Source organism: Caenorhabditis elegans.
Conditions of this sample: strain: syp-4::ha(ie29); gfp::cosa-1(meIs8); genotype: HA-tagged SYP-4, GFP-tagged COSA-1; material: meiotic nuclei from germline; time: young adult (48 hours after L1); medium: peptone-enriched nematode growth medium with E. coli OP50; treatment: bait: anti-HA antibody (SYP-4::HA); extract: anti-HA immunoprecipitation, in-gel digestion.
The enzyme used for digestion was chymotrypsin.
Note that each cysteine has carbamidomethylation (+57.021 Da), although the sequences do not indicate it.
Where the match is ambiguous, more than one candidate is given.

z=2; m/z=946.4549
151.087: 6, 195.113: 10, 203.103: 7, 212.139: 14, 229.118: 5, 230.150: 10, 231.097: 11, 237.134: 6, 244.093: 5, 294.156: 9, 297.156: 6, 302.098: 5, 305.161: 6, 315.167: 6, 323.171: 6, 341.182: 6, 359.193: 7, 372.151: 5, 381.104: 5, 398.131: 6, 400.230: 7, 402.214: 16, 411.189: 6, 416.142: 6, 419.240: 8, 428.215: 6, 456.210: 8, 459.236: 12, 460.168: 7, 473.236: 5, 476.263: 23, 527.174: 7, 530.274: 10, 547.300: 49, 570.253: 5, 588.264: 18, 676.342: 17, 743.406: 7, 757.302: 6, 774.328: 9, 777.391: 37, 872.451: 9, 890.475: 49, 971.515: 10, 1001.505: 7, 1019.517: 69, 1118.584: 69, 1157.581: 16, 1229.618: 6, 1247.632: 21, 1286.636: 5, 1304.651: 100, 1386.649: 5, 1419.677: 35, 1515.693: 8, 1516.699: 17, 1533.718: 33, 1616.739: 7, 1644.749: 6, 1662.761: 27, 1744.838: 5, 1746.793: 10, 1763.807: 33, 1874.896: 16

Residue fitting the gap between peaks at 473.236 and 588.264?
The interval measures 115.028 and matches aspartate (D), residue mass 115.027.

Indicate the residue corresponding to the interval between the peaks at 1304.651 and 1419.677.
The peaks are 115.026 apart, matching aspartate (D) with residue mass 115.027.

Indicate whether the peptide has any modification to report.
None.

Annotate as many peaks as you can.
  203.103 TE-CO internal
  212.139 b2-H2O+
  229.118 EV internal
  230.150 b2+
  231.097 TE internal
  244.093 EN internal
  302.098 DGE internal
  305.161 y2-NH3+
  341.182 b3-H2O+
  359.193 b3+
  402.214 y3-NH3+
  416.142 ENDG internal
  419.240 y3+
  456.210 b4-NH3+
  459.236 y4-NH3+
  460.168 TEND internal
  473.236 b4+
  476.263 y4+
  530.274 y5-NH3+
  547.300 y5+
  570.253 b5-H2O+
  588.264 b5+
  676.342 y6+
  757.302 b7-NH3+
  774.328 b7+
  777.391 y7+
  890.475 y8+
  1001.505 y9-H2O+
  1019.517 y9+
  1118.584 y10+
  1229.618 y11-H2O+
  1247.632 y11+
  1286.636 y12-H2O+
  1304.651 y12+
  1419.677 y13+
  1516.699 y14-NH3+
  1533.718 y14+
  1644.749 y15-H2O+
  1662.761 y15+
  1746.793 y16-NH3+
  1763.807 y16+

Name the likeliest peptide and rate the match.
KTENDGEVELTEAGPRF, confident, 99%